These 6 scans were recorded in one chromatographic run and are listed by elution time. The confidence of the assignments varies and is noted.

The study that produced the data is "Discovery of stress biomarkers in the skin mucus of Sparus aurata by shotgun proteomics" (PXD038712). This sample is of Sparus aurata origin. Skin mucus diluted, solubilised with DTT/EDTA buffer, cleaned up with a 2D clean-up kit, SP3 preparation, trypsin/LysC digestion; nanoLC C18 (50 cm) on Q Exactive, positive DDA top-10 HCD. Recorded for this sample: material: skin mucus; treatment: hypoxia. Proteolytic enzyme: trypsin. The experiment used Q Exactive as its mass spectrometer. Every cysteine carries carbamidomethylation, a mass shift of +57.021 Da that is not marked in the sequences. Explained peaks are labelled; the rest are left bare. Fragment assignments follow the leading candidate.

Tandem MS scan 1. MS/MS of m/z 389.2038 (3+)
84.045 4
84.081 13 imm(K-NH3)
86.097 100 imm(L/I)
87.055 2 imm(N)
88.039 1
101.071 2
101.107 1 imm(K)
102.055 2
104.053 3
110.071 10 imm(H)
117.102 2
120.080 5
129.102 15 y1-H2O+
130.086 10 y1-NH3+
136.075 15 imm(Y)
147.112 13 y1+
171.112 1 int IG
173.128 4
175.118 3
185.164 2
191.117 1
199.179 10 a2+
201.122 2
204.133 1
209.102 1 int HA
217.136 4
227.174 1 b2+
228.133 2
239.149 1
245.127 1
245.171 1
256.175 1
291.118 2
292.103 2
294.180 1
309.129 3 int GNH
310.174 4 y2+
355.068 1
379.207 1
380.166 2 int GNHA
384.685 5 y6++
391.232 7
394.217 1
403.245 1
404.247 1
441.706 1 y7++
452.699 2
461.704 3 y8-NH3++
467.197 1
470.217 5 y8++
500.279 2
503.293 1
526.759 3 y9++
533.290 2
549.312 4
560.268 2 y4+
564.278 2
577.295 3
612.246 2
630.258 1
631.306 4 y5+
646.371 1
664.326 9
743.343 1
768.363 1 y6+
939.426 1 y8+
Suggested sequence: IIGNHASYYK (0.99)
Molecular formula: C54H80N14O15
Monoisotopic mass: 1164.5928 Da
Mass error: -2.7 ppm
Source protein: 26S proteasome non-ATPase regulatory subunit 13 (PSMD13, A0A671WTY6)
Protein's organism: Sparus aurata

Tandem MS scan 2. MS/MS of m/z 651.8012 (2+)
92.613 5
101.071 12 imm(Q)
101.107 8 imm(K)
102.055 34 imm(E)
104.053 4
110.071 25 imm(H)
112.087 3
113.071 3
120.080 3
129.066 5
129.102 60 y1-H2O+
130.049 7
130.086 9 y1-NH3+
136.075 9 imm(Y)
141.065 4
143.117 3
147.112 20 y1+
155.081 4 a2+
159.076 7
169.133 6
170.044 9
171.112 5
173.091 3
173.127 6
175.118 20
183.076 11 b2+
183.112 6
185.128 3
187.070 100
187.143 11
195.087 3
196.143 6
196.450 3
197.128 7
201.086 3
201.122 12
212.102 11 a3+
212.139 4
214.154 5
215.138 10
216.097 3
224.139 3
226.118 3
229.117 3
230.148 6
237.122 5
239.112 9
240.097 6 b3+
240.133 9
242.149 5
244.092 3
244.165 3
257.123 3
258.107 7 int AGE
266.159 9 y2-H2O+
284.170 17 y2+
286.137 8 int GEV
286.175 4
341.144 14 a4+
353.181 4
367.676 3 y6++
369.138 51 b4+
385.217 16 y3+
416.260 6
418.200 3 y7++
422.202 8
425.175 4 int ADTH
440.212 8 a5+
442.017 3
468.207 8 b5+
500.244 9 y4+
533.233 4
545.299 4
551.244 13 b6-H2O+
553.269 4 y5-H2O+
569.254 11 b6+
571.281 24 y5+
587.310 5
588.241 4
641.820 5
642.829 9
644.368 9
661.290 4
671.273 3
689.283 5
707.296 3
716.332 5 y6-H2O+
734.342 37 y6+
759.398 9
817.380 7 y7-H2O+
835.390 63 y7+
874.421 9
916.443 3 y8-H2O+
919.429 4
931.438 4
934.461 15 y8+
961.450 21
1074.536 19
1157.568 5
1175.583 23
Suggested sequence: [Gln->pyro-Glu]-QAGEVTYADTHK (0.99)
Molecular formula: C56H83N15O21
Monoisotopic mass: 1301.5888 Da
Mass error: -0.7 ppm
Source protein: RRM domain-containing protein (srsf4, A0A671Z301)
Protein's organism: Sparus aurata

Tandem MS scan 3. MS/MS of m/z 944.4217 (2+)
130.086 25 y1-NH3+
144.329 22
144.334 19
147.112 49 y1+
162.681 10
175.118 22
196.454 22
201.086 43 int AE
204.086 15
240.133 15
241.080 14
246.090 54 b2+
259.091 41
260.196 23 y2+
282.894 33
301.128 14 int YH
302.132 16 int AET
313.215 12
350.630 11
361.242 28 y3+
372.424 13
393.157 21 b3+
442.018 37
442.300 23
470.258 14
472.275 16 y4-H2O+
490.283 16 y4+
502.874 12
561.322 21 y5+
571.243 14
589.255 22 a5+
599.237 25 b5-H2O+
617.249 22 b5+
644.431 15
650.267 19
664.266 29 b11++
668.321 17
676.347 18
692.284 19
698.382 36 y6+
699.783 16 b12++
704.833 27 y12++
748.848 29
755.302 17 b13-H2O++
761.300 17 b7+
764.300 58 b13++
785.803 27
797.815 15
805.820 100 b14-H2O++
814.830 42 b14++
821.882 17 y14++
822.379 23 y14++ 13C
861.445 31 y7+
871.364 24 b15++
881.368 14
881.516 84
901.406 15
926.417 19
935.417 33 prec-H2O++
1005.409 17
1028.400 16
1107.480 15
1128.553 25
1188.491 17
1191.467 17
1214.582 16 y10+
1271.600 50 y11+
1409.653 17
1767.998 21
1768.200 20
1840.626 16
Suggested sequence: MNFSHGSHEYHAETIK (0.99)
Molecular formula: C82H118N24O26S
Monoisotopic mass: 1886.8370 Da
Mass error: -4.3 ppm
Source protein: Pyruvate kinase (PKM, A0A671VPU6)
Protein's organism: Sparus aurata

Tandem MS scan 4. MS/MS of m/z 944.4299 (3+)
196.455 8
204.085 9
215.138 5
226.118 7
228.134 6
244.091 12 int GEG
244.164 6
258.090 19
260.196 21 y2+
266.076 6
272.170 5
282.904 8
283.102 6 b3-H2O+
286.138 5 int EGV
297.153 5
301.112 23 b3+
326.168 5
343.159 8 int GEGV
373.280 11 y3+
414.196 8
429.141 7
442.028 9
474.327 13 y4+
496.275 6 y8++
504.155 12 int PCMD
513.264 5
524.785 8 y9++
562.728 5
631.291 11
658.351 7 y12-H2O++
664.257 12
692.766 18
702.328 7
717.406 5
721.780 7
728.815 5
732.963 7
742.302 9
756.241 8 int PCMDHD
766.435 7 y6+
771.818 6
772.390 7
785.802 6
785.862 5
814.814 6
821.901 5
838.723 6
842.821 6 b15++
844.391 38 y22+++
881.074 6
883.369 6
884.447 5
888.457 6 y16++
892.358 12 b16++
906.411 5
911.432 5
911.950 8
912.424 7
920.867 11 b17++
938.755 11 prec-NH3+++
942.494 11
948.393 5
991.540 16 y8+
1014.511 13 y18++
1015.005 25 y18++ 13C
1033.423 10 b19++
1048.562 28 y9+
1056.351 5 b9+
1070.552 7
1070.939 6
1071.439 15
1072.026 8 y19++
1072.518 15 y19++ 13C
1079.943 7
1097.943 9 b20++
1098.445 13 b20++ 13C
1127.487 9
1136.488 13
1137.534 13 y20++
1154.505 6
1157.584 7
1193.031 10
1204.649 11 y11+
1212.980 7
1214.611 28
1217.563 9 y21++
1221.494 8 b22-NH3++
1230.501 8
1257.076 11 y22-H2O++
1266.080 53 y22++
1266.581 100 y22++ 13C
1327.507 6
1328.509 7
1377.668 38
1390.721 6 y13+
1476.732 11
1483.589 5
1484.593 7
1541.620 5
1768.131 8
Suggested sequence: DGQPCMDHDRQTGEGVGPQEYTLIK (0.99)
Molecular formula: C117H183N35O43S2
Monoisotopic mass: 2830.2650 Da
Mass error: +1.0 ppm
Source protein: Leucine--tRNA ligase, cytoplasmic (LARS1, A0A671UWT6)
Protein's organism: Sparus aurata

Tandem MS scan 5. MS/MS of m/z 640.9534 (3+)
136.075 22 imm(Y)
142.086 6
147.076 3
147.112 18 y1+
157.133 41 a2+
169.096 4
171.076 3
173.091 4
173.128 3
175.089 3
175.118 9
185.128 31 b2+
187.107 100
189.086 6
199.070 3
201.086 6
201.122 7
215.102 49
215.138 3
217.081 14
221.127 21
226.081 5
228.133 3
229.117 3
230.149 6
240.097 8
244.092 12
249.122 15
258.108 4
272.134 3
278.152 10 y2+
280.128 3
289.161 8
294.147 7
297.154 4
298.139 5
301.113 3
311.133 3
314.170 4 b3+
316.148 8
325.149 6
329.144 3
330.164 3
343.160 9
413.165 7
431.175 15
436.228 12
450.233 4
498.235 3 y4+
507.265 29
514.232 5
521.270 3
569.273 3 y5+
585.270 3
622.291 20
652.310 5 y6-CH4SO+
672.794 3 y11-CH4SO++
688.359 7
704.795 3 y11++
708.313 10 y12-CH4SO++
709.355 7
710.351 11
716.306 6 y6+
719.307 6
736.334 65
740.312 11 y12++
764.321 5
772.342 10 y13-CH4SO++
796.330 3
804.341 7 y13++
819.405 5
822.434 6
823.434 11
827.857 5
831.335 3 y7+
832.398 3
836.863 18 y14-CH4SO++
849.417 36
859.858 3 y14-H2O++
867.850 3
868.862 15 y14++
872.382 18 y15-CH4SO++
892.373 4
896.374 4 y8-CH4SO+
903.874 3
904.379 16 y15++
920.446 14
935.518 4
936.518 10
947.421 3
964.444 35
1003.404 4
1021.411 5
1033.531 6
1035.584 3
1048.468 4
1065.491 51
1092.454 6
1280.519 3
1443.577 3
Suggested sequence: LAEQAERYEDM[Oxidation]AGYMK (0.50); alternatively LAEQAERYEDMAGYM[Oxidation]K (0.45)
These differ only in where the modification sits.
Source protein: 14-3-3 domain-containing protein (ywhaq, A0A671YPV9)
Protein's organism: Sparus aurata
Further peaks fit a co-eluting peptide: DVTDINDAFNR [z=2] - y1+ 175.118, b2+ 215.102, y2+ 289.161, b3+ 316.148, b4+ 431.175, y3+ 436.228, y4+ 507.265, y5+ 622.291, y6+ 736.334, y7+ 849.417, y8+ 964.444, y9+ 1065.491

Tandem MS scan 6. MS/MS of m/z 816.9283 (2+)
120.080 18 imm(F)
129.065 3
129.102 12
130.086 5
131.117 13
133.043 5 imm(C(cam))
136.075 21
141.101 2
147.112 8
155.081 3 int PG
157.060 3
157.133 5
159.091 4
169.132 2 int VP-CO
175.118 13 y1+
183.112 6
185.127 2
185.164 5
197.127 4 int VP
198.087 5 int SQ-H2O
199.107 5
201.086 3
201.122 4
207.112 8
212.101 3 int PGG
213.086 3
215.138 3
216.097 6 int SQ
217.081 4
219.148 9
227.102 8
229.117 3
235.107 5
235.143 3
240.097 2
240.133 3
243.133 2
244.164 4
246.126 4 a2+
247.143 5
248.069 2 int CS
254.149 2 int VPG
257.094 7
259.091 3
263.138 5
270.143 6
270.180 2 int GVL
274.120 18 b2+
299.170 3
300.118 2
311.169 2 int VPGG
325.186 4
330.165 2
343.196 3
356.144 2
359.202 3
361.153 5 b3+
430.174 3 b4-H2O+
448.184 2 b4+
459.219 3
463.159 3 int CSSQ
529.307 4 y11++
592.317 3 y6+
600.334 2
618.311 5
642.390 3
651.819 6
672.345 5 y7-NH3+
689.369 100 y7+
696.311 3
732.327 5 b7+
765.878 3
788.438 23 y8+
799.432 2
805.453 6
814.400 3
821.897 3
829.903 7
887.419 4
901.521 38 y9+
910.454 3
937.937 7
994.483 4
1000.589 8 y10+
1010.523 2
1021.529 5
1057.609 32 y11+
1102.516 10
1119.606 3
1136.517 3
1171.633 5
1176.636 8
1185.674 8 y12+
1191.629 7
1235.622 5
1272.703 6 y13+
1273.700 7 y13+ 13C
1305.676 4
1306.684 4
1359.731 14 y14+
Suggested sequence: LCSSQGVLVPGGFGVR (0.99)
Molecular formula: C71H117N21O21S
Monoisotopic mass: 1631.8454 Da
Mass error: -2.0 ppm
Source protein: CTP synthase (CTPS1, A0A671WKC8)
Protein's organism: Sparus aurata